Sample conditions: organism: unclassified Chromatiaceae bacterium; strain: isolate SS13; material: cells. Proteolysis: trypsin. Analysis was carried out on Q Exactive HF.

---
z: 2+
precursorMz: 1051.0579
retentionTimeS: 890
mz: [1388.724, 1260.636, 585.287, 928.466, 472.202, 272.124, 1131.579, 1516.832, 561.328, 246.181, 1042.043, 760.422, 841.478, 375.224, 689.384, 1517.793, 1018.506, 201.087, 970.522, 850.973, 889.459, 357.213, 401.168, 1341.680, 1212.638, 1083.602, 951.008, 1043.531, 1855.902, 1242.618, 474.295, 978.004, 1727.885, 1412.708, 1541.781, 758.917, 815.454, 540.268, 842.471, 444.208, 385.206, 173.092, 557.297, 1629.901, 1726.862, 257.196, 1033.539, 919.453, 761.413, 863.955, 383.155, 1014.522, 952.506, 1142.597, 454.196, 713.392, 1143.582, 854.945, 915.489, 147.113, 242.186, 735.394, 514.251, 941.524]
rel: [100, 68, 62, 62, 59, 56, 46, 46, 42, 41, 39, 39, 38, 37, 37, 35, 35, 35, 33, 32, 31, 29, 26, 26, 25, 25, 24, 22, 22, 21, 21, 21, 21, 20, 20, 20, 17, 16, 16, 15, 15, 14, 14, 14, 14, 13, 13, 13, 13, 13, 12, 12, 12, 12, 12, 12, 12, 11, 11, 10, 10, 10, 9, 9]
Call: AEAEALKKELEEAGASVEVK
Match confidence: confident, 99%
Elemental formula: C90H153N23O34; Theoretical neutral mass: 2100.0950 Da; Error: +3.0 ppm; Matched intensity: 88%; Backbone bonds with an ion: 17 of 19; Precursor neutral mass: 2100.101 Da; Residues the ladder does not order: A1-E2, G14-A15
Identified fragments: y1 at 147.113 | a2 at 173.092 | b2 at 201.087 | int. LK at 242.186 | y2 at 246.181 | int. KK at 257.196 | b3 at 272.124 | y3-18 at 357.213 | y3 at 375.224 | b4-18 at 383.155 | int. AEAL at 385.206 | b4 at 401.168 | a5 at 444.208 | b5-18 at 454.196 | b5 at 472.202 | y4 at 474.295 | y11-18^2+ at 557.297 | y5 at 561.328 | b6 at 585.287 | y7 at 689.384 | b7 at 713.392 | y14^2+ at 758.917 | y8 at 760.422 | y15^2+ at 815.454 | b8 at 841.478 | y16-17^2+ at 842.471 | y16^2+ at 850.973 | b17-18^2+ at 854.945 | b17^2+ at 863.955 | y9 at 889.459 | y17^2+ at 915.489 | b18-18^2+ at 919.453 | b18^2+ at 928.466 | y18^2+ at 951.008 | b9-18 at 952.506 | b9 at 970.522 | b19^2+ at 978.004 | y10 at 1018.506 | precursor-18^2+ at 1042.043 | b10 at 1083.602 | y11 at 1131.579 | b11 at 1212.638 | y12-18 at 1242.618 | y12 at 1260.636 | b12 at 1341.680 | y13 at 1388.724 | b13 at 1412.708 | y14 at 1516.832 | y15 at 1629.901 | b17 at 1726.862 | b18 at 1855.902